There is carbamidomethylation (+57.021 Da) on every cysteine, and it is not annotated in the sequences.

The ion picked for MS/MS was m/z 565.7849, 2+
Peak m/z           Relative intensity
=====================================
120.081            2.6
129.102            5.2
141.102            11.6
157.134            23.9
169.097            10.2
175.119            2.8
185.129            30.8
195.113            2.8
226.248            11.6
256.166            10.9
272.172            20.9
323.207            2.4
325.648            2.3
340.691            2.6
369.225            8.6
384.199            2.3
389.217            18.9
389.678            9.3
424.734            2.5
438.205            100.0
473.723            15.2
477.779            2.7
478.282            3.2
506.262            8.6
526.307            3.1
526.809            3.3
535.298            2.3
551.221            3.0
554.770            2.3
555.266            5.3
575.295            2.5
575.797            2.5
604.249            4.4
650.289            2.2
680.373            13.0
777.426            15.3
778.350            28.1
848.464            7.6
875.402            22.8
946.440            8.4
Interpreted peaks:
m/z 175.119: y1 +R
m/z 272.172: y2 +P
m/z 778.350: y6
m/z 389.678: y6++
m/z 875.402: y7 +P
m/z 438.205: y7++
m/z 946.440: y8 +A
m/z 473.723: y8++
m/z 185.129: b2 +AI
m/z 256.166: b3 +A
m/z 680.373: y6-H3PO4
m/z 340.691: y6-H3PO4++
m/z 777.426: y7-H3PO4
m/z 389.217: y7-H3PO4++
m/z 848.464: y8-H3PO4
m/z 424.734: y8-H3PO4++
m/z 157.134: a2
m/z 141.102: int AP-CO
m/z 169.097: int AP
m/z 195.113: int PP
Leading candidate: AIAPPELS(+79.97)PR
Match probability: 99%
Chemical formula: C47H80N13O17P | Calculated mass: 1129.5533 Da | Error: +1.7 ppm | Bond coverage: 5 of 9 | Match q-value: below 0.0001 | Precursor neutral mass: 1129.555 Da

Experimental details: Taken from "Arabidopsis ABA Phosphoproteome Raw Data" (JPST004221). Species of origin: Arabidopsis thaliana. The sample: strain: Col-0; genotype: wild type; material: shoot; treatment: abscisic acid (ABA); dose: 50 µM; time: 90 min; extract: phosphopeptide enrichment (HAMMOC). The proteins had been digested by trypsin. Measured on Q Exactive (HCD).